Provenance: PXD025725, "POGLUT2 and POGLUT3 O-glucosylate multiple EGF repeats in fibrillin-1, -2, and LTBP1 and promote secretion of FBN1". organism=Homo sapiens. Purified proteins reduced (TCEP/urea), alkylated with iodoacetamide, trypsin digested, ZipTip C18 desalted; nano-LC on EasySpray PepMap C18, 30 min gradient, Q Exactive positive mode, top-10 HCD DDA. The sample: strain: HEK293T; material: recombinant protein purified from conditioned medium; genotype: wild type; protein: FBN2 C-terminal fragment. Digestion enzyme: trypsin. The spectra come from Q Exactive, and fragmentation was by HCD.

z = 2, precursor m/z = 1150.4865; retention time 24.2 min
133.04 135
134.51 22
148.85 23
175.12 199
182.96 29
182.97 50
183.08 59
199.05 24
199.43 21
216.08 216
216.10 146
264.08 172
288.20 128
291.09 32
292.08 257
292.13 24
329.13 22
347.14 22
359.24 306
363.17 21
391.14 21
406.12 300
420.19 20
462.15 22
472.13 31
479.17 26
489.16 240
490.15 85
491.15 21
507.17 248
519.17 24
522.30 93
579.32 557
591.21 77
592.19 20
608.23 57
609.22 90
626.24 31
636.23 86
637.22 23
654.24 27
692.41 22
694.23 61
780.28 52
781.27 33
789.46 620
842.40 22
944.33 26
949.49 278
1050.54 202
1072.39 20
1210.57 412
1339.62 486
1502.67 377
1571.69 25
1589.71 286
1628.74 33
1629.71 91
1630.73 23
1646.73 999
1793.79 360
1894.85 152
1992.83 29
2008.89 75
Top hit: C[+57.0215]MNTFGSYEC[+57.0215]TC[+57.0215]PIGYALR 99%
Molecular formula: C97H146N26O31S4; Calculated monoisotopic mass: 2298.9530 Da; Protein: Fibrillin-2 (FBN2, P35556); Protein positions: 2268-2286; Order not fixed by the main ion series: C1-M2
Fragment annotation: 1646.73 [y14], 789.46 [y7], 579.32 [y5], 1339.62 [y11], 1210.57 [y10], 1502.67 [y12], 1793.79 [y15], 359.24 [y3], 406.12 [b3], 1589.71 [y13], 949.49 [y8], 292.08 [b2], 507.17 [b4], 489.16 [b4-H2O], 1050.54 [y9], 175.12 [y1], 264.08 [a2], 1894.85 [y16], 216.10 [NT internal], 133.04 [a1], 288.20 [y2], 522.30 [y4], 1629.71 [y14-NH3], 636.23 [b5-H2O], 2008.89 [y17], 694.23 [b6-NH3], 780.28 [b7-H2O], 781.27 [b7-NH3], 626.24 [a5], 654.24 [b5], 944.33 [b8-NH3], 479.17 [a4], 1571.69 [y13-H2O], 292.13 [FGS internal], 519.17 [C[+57.0215]TC[+57.0215]P internal], 637.22 [b5-NH3], 329.13 [MNT-H2O internal], 347.14 [MNT internal], 692.41 [y6], 363.17 [NTF internal], 420.19 [NTFG internal], 1072.39 [b9-H2O]